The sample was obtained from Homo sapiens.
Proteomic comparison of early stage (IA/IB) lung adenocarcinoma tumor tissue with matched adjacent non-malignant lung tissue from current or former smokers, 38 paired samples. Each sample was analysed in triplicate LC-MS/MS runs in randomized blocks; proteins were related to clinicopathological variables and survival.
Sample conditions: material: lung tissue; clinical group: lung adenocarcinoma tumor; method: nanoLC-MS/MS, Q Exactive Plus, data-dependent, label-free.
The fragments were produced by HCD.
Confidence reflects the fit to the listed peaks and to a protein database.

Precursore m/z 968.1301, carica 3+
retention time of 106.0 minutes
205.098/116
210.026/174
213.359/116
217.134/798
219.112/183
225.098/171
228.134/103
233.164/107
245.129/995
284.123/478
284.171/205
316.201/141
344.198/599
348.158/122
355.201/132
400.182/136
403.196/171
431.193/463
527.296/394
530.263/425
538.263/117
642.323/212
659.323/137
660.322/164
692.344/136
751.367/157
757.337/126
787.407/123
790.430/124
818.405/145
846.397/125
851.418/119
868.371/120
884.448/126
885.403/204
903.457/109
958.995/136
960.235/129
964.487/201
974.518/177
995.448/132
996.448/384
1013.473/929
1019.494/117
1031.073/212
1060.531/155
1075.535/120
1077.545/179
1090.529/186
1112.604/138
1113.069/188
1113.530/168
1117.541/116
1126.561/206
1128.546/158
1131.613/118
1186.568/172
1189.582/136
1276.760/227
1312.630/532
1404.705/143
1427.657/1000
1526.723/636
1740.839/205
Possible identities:
- DAPFVFAEVNADVVDWIQQDDGSVHK selected as M+1 [0.90]
Mods: none
Chemical formula: C130H189N33O43
Bonds covered: 15 of 25
Protein match: Protein-glutamine gamma-glutamyltransferase 2 (TGM2, P21980)
Protein positions: 389-414
Taxon: Homo sapiens
What each peak is: internal PF-CO 217.134 | internal FA 219.112 | internal PF 245.129 | b3 284.123 | y2 284.171 | internal PFV 344.198 | internal FAE 348.158 | internal VNAD 400.182 | a4 403.196 | b4 431.193 | y5 527.296 | b5 530.263 | y6 642.323 | b6-H2O 659.323 | b6-H2O M+1 660.322 | y7 757.337 | y8-NH3 868.371 | y8 885.403 | y9-H2O 995.448 | y9-NH3 996.448 | y9 1013.473 | b10 1090.529 | y10 1126.561 | y21++ 1186.568 | y11 1312.630 | y12 1427.657 | y13 1526.723 | y15 1740.839